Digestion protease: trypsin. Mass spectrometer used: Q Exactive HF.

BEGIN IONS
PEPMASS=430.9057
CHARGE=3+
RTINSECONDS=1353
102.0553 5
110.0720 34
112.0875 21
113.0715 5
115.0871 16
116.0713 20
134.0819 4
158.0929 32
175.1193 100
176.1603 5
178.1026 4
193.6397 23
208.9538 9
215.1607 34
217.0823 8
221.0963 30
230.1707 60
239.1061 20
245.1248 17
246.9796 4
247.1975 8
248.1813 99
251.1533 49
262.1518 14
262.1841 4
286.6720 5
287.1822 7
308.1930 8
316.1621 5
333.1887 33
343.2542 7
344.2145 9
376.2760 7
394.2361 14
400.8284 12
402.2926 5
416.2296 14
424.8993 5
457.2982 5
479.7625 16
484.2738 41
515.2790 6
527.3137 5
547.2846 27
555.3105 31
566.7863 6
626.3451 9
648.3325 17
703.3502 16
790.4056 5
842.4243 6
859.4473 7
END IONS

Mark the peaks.
175.1193,y1
230.1707,cleaved tag
251.1533,b2²⁺
484.2738,b2-NH3
333.1887,y3
158.0929,y1-NH3
555.3105,b3-NH3
547.2846,y5
193.6397,b1²⁺
112.0875,immonium R-NH3
245.1248,y2-NH3
648.3325,y6
479.7625,b7²⁺
262.1518,y2
626.3451,b4-NH3
217.0823,TD internal
859.4473,b6
842.4243,b6-NH3
515.2790,b8²⁺
316.1621,y3-NH3
790.4056,y8
286.6720,b3²⁺
424.8993,precursor-H2O³⁺

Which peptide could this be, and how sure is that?
[+229.1629]-RDAATDVASR, 99%

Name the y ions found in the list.
y1, y2, y3, y5, y6 and y8.

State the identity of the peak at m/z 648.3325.
The ion y6 accounts for m/z 648.3325: the last 6 residues (TDVASR), charge 1+.

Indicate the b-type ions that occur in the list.
b1, b2, b3, b6, b7 and b8.

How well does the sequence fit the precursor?
Computed m/z 430.9036, giving +4.8 ppm error.